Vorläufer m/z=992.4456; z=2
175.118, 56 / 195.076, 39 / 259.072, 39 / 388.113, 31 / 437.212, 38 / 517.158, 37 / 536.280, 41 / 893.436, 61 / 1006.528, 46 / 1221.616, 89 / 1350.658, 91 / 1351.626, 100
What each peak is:
| m/z | ion |
|---|---|
| 175.118 | y1 |
| 259.072 | b2-H2O |
| 388.113 | b3-H2O |
| 437.212 | y3 |
| 517.158 | b4-H2O |
| 536.280 | y4 |
| 893.436 | y7 |
| 1006.528 | y8 |
| 1221.616 | y10 |
| 1350.658 | y11 |
Likeliest peptide: EM[+15.9949]EEVESQIEEVVFDR (probable, 90%)
Modified residues: oxidation on M2
Monoisotopic mass: 1982.8779 Da
Error: -0.6 ppm
Matched intensity: 79%
Bond coverage: 7 of 15
Source protein: mitochondrial processing peptidase (PANT1444_LOCUS12372, A0A7S0ERV0)
Organism: Phaeocystis antarctica
Neutral mass: 1982.877 Da
Order not shown by the fragments: E1-V5, S7-Q8, E10-V12, F14-D15

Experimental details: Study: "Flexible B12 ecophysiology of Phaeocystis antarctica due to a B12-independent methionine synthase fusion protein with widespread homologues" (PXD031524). The sample was obtained from Phaeocystis antarctica. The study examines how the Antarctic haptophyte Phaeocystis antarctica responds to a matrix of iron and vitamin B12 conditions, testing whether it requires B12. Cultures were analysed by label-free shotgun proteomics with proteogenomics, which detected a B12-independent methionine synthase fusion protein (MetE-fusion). Protease used: trypsin. Tandem mass spectra were obtained on Q Exactive.